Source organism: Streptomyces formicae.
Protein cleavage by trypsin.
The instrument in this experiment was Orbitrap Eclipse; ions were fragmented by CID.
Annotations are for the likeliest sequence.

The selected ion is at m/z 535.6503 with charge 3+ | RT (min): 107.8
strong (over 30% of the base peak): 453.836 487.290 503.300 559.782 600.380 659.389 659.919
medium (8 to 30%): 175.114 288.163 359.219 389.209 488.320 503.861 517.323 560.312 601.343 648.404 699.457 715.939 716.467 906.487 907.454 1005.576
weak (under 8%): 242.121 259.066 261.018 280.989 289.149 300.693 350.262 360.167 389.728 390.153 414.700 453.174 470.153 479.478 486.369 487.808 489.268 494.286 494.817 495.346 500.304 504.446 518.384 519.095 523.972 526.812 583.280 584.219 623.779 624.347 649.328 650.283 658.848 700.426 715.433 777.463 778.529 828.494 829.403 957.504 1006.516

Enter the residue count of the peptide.
The peptide has 11 residues.

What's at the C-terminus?
The residue is arginine (R).

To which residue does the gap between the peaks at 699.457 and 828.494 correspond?
A difference of 129.037 is observed; it matches glutamate (E), residue mass 129.043.

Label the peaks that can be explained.
y1 at 175.114, y4 at 487.290, y5 at 600.380, y5^2+ at 300.693, y6 at 699.457, y7 at 828.494, y8 at 957.504, b3 at 648.404, b4 at 777.463, b5 at 906.487, b6 at 1005.576

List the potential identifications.
[TMTpro]-LVMEEVLQALR
Chance of being right: 99%

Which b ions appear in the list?
b3, b4, b5 and b6.